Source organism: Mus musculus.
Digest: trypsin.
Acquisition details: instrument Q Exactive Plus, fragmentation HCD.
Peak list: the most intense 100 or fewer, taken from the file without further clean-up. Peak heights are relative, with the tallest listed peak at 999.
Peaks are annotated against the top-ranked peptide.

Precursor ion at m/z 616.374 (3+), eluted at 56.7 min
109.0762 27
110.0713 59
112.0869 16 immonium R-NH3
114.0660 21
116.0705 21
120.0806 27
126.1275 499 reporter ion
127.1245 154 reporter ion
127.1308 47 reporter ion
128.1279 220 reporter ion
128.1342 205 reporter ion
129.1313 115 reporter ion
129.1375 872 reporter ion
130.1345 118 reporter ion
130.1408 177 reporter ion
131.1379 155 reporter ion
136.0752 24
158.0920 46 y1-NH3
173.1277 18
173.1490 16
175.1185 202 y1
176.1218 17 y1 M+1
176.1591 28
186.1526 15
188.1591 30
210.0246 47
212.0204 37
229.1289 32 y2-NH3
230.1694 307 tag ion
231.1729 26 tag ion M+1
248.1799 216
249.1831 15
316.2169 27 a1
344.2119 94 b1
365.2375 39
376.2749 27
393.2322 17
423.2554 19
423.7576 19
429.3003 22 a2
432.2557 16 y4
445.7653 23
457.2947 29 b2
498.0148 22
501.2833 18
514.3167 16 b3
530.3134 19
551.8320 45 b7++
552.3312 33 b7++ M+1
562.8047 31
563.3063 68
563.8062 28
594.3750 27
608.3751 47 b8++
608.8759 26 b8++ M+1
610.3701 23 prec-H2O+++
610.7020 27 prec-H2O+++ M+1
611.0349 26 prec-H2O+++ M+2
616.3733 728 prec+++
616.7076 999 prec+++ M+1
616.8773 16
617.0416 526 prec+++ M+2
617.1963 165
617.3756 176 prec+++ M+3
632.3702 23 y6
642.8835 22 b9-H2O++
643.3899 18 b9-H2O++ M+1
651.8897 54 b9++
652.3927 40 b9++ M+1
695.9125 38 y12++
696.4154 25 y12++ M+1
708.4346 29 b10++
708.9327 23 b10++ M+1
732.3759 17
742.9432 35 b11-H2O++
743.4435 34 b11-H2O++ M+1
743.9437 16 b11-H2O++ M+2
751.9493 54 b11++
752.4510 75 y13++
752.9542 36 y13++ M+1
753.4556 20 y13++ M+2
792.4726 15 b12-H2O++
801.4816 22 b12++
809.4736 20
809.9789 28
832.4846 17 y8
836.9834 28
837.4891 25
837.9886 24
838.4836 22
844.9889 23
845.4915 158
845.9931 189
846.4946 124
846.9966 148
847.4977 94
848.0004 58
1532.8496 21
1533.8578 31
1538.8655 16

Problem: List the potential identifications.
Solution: [TMT6plex]-NLGGSK[TMT6plex]SISISVAR
Posterior probability: 0.99
Lower-ranked matches: none in contention

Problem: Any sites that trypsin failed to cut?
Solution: n = 1; after K6.

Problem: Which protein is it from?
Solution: Keratin, type II cytoskeletal 1 (KRT1, P04264, Homo sapiens), residues 69 to 82.